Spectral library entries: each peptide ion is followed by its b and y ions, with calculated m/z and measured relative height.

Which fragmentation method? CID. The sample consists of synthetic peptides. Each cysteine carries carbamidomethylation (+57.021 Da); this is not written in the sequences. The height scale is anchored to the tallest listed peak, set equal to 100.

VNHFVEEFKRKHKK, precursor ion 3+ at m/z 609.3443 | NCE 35
214.119 21 b2
275.208 7 y2
299.161 4 b5^2+
348.735 3 y5^2+
351.178 14 b3
412.267 29 y3
428.203 4 b7^2+
486.317 19 y7^2+
498.246 11 b4
540.362 6 y4
550.838 19 y8^2+
565.785 5 b9^2+
615.359 5 y9^2+
664.893 47 y10^2+
696.463 8 y5
707.883 13 b11^2+
726.357 9 b6
738.428 100 y11^2+
776.413 5 b12^2+
806.957 84 y12^2+
824.558 4 y6
840.460 76 b13^2+
855.400 10 b7
863.979 20 y13^2+
971.626 3 y7
1002.468 23 b8
1100.669 1 y8
1130.563 1 b9
1286.664 1 b10
1328.780 1 y10
1414.759 1 b11

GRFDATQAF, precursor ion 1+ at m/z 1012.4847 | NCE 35
361.198 3 b3
365.182 1 y3
466.230 2 y4
476.225 100 b4
537.267 1 y5
547.262 13 b5
648.310 5 b6
652.294 1 y6
776.369 26 b7
799.362 1 y7
847.406 37 b8
955.463 2 y8

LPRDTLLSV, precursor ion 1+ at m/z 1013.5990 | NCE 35
318.202 1 y3
367.245 7 b3
431.286 1 y4
482.272 32 b4
532.334 1 y5
583.320 8 b5
647.361 1 y6
696.404 9 b6
803.462 100 y7
809.488 33 b7
896.520 52 b8
900.515 14 y8